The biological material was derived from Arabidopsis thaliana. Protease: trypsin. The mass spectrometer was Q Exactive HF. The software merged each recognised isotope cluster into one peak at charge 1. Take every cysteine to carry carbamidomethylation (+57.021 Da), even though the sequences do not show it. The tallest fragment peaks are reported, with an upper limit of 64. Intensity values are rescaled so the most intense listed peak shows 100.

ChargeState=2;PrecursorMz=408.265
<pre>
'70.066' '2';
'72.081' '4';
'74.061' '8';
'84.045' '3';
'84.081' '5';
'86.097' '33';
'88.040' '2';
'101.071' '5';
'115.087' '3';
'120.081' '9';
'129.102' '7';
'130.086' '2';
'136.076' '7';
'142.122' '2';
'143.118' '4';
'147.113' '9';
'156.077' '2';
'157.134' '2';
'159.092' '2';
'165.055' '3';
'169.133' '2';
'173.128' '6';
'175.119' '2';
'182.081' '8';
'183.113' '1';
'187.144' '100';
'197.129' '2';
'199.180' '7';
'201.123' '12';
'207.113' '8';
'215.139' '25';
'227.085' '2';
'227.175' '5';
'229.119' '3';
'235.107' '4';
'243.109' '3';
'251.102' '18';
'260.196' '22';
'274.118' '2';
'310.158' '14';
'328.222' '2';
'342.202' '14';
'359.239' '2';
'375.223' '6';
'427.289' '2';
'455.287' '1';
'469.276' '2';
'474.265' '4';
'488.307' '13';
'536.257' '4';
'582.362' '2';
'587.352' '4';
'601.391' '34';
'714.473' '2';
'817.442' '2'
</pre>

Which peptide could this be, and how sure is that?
{"TLLLDLK": "99%"}

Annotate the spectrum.
a2 187.14; y5 601.39; Imm-L/I 86.10; b2 215.14; y2 260.20; LLD internal 342.20; y4 488.31; LD-28 internal 201.12; y1 147.11; a1 74.06; LL-28 internal 199.18; y1-18 129.10; y3 375.22; LL internal 227.18; Imm-K-17 84.08; LD internal 229.12; y1-17 130.09; Imm-D 88.04; b3 328.22; y6 714.47; b2-18 197.13; LLLD internal 455.29

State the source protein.
BEACH domain-containing protein C1 (BCHC1, F4JD14), residues 433 to 439 (other genes whose proteins hold it: 9).

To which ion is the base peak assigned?
The peak at m/z 187.144 comes from a2, that is, the first 2 residues (TL), charge 1+, minus CO.

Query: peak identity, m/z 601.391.
The ion y5 gives the peak at m/z 601.391; it corresponds to the last 5 residues (LLDLK), charge 1+.

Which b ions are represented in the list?
b2 and b3.